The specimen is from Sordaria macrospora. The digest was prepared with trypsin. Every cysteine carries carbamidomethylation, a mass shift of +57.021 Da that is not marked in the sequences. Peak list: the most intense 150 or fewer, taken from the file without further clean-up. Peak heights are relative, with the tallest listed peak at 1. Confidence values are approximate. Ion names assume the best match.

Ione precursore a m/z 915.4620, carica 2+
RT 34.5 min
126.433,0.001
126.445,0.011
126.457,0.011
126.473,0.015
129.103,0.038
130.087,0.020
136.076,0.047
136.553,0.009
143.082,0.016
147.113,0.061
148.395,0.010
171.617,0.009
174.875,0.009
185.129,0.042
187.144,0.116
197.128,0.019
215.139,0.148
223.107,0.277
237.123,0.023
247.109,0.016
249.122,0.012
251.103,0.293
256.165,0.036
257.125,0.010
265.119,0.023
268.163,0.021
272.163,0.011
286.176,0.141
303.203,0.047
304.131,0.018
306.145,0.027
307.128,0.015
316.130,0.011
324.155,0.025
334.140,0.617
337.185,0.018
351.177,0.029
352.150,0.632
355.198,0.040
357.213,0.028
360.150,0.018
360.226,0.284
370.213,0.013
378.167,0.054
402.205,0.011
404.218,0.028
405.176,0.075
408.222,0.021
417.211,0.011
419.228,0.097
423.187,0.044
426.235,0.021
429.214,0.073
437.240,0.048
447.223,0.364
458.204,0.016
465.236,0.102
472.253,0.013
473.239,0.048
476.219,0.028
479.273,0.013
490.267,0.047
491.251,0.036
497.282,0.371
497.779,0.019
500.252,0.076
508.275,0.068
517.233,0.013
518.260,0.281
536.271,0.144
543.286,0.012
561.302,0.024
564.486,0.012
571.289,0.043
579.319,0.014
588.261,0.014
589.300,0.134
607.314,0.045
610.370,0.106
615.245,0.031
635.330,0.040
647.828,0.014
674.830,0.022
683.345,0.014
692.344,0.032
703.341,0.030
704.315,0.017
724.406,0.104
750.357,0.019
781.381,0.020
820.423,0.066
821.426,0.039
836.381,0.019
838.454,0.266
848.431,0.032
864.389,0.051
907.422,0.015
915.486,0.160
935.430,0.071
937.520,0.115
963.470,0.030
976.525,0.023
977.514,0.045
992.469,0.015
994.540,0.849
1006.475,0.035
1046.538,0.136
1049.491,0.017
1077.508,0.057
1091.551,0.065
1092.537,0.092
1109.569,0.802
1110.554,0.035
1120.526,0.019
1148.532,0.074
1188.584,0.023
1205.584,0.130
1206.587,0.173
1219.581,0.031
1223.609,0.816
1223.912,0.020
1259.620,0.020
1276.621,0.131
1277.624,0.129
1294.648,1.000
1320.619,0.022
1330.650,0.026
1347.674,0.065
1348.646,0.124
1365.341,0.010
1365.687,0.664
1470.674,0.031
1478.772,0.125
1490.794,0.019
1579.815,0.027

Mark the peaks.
{"147.113": "y1 +K", "303.203": "y3 +GV", "360.226": "y4 +G", "497.282": "y5 +H", "610.370": "y6 +L", "724.406": "y7 +N", "838.454": "y8 +N", "937.520": "y9 +V", "994.540": "y10 +G", "1109.569": "y11 +N[Deamidated]", "1223.609": "y12 +N", "1294.648": "y13 +A", "647.828": "y13^2", "1365.687": "y14 +A", "683.345": "y14^2", "1478.772": "y15 +L", "1579.815": "y16 +T", "251.103": "b2 +SY", "352.150": "b3 +T", "465.236": "b4 +L", "536.271": "b5 +A", "607.314": "b6 +A", "836.381": "b8 +NN[Deamidated]", "992.469": "b10 +GV", "129.103": "y1-H2O", "130.087": "y1-NH3", "286.176": "y3-NH3", "977.514": "y10-NH3", "1092.537": "y11-NH3", "1206.587": "y12-NH3", "1348.646": "y14-NH3", "674.830": "y14-NH3^2", "334.140": "b3-H2O", "447.223": "b4-H2O", "518.260": "b5-H2O", "589.300": "b6-H2O", "703.341": "b7-H2O", "223.107": "a2", "324.155": "a3", "437.240": "a4", "508.275": "a5", "143.082": "internal-AA", "185.129": "internal-LA", "187.144": "internal-TL-CO", "197.128": "internal-TL-H2O", "215.139": "internal-TL", "237.123": "internal-YT-CO", "247.109": "internal-YT-H2O", "256.165": "internal-LAA", "257.125": "internal-AAN", "265.119": "internal-YT", "351.177": "internal-HGGV", "357.213": "internal-TLAA", "136.076": "imm Y"}

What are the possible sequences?
SYTLAANN[Deamidated]GVNNLHGGVK
Est. probability: 99%

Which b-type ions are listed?
b2, b3, b4, b5, b6, b8 and b10.

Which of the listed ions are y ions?
y1, y3, y4, y5, y6, y7, y8, y9, y10, y11, y12, y13, y14, y15 and y16.

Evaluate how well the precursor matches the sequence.
Calculated m/z: 915.4607; error: +1.5 ppm.

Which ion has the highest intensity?
m/z: 1294.648 | Ion: y13 | Description: the last 13 residues (ANNGVNNLHGGVK), charge 1+